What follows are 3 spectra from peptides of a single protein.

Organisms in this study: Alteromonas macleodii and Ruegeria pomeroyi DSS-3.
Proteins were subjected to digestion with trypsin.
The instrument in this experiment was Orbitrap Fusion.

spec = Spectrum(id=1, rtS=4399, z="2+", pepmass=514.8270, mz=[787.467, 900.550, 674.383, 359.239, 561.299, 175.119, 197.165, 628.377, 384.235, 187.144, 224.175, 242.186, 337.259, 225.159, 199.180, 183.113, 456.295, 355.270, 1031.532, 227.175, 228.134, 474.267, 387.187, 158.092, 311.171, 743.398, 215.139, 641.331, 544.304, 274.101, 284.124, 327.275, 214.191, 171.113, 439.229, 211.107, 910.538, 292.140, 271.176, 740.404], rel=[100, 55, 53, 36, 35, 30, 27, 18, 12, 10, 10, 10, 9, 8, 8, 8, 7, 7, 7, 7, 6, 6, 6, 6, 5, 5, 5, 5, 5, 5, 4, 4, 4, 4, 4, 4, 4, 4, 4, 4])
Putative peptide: KLLLSDALR
Estimated confidence: near certain, 99%
What each peak is:
175.119  y1+
359.239  y3+
474.267  y4+
561.299  y5+
674.383  y6+
787.467  y7+
900.550  y8+
242.186  b2+
355.270  b3+
158.092  y1-NH3+
271.176  y2-NH3+
224.175  b2-H2O+
225.159  b2-NH3+
337.259  b3-H2O+
214.191  a2+
327.275  a3+
199.180  internal-LL-CO
227.175  internal-LL
274.101  internal-SDA
387.187  internal-LSDA

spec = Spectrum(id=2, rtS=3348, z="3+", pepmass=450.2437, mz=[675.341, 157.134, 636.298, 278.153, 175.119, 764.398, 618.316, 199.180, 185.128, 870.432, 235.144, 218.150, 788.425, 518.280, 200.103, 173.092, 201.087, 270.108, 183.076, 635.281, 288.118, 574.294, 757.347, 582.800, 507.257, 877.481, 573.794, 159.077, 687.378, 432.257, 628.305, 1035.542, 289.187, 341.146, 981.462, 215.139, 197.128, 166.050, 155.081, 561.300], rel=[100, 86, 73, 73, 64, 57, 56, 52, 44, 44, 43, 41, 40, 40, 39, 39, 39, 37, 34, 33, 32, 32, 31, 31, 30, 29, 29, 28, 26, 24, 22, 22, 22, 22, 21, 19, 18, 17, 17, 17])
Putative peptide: LAESALKESMAAK
Estimated confidence: near certain, 99%
What each peak is:
218.150  y2+
289.187  y3+
507.257  y5+
636.298  y6+
764.398  y7+
877.481  y8+
1035.542  y10+
518.280  y10++
582.800  y11++
618.316  y12++
185.128  b2+
573.794  y11-H2O++
157.134  a2+
270.108  internal-AES-H2O
288.118  internal-AES
574.294  y11-H2O++ iso1

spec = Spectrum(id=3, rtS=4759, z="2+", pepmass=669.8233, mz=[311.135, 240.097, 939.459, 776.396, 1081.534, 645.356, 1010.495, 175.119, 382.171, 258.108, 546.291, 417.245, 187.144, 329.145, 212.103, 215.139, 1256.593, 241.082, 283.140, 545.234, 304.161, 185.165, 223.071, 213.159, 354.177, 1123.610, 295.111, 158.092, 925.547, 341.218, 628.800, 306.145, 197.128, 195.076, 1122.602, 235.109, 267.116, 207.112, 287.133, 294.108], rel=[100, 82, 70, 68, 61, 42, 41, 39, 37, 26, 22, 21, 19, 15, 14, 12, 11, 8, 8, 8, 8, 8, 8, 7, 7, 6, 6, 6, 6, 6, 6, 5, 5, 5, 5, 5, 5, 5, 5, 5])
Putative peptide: EQAAYMVELER
Estimated confidence: near certain, 99%
What each peak is:
175.119  y1+
304.161  y2+
417.245  y3+
546.291  y4+
645.356  y5+
776.396  y6+
939.459  y7+
1010.495  y8+
1081.534  y9+
258.108  b2+
329.145  b3+
158.092  y1-NH3+
287.133  y2-NH3+
240.097  b2-H2O+
241.082  b2-NH3+
311.135  b3-H2O+
382.171  b4-H2O+
545.234  b5-H2O+
207.112  internal-AY-CO
235.109  internal-AY
267.116  internal-YM-CO
295.111  internal-YM
306.145  internal-AAY

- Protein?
  Uncharacterized protein (SPO2721, Q5LPX5, Ruegeria pomeroyi).

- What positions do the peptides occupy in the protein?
  LAESALKESMAAK (61-73), KLLLSDALR (90-98), EQAAYMVELER (126-136).

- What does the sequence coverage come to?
  That is 33 of 198 residues, so 17%.